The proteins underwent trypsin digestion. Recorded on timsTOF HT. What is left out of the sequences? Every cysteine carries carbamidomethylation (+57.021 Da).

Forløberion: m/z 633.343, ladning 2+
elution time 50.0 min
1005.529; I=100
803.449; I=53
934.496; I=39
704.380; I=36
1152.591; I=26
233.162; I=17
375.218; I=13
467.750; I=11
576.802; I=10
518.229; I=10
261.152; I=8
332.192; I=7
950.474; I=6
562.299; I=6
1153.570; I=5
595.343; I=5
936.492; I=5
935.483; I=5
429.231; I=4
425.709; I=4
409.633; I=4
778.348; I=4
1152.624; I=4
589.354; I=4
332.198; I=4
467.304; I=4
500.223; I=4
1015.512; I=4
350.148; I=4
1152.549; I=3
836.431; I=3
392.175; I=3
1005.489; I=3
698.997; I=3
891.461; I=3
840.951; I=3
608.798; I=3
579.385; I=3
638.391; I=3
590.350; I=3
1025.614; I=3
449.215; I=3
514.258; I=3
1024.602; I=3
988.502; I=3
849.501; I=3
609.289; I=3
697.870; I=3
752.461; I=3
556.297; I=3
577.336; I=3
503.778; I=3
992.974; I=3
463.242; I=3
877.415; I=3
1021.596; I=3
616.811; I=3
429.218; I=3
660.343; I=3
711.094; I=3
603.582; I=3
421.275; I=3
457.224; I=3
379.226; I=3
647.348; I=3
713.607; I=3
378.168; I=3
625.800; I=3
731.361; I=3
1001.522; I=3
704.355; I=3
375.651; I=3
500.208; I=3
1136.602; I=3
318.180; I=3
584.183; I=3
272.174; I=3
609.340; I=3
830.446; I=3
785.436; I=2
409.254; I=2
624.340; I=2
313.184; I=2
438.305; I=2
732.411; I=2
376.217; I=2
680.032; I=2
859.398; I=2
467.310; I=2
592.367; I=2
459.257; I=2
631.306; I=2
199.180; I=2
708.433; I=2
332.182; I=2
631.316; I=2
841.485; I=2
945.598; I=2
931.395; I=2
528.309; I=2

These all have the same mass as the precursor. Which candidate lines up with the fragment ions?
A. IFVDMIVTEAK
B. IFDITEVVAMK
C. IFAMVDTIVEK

C; IFAMVDTIVEK. Matched b and y ion counts: 3 for A, 3 for B and 13 for C.

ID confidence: very strong
Identified fragments:
y9: 1005.529
y7: 803.449
y8: 934.496
y6: 704.380
y10: 1152.591
a2: 233.162
y3: 375.218
y8 2+: 467.750
y10 2+: 576.802
b5: 562.299
internal-VDTI: 429.231
y5: 589.354
b3: 332.198
b8: 891.461
y9-NH3: 988.502
b4: 463.242
y7-H2O: 785.436
precursor-H2O 2+: 624.340